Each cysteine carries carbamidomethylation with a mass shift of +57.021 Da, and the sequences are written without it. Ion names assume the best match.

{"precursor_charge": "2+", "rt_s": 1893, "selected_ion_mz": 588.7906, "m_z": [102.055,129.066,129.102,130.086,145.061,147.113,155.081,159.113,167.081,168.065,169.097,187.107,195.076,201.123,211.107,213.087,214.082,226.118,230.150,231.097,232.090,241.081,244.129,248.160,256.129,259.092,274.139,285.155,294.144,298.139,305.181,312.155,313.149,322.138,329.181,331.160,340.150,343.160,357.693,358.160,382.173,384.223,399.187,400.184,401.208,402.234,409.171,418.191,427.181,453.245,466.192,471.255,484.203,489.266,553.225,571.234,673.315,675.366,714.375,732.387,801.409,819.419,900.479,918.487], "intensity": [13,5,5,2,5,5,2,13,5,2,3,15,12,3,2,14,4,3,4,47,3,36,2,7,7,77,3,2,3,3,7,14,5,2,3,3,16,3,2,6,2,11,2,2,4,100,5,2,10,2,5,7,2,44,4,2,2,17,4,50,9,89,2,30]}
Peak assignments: a1 102.055 | y1-H2O 129.102 | y1-NH3 130.086 | internal-SG 145.061 | y1 147.113 | internal-PG 155.081 | internal-VS-CO 159.113 | internal-VS-H2O 169.097 | internal-VS 187.107 | internal-SGS-H2O 214.082 | internal-VSG-H2O 226.118 | y2-H2O 230.150 | a2 231.097 | internal-SGS 232.090 | b2-H2O 241.081 | internal-VSG 244.129 | y2 248.160 | internal-PGT 256.129 | b2 259.092 | internal-SVS 274.139 | y3 305.181 | y7-H2O^2 329.181 | internal-VSGS 331.160 | b3-H2O 340.150 | internal-SPGT 343.160 | y8-H2O^2 357.693 | b3 358.160 | y4-H2O 384.223 | y9-H2O^2 401.208 | y4 402.234 | b4-H2O 427.181 | y5-H2O 471.255 | b5-H2O 484.203 | y5 489.266 | b6-H2O 571.234 | y7 675.366 | y8-H2O 714.375 | y8 732.387 | y9-H2O 801.409 | y9 819.419 | y10-H2O 900.479 | y10 918.487
Likeliest peptide: EEVSGSVSPGTK
Confidence: 99%
PTMs: none
Formula: C48H81N13O21
Monoisotopic mass: 1175.5670 Da
Share of listed intensity explained: 87%
Backbone bonds with an ion: 9 of 11
Neutral mass: 1175.567 Da
Peptide ends: one end was not made by the enzyme
Order taken from the database: S6-V7

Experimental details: The sample under study is from Equus caballus. The sample: material: pregnant mare serum gonadotropin product; product: company D. Proteins were digested with trypsin. Source instrument: Q Exactive.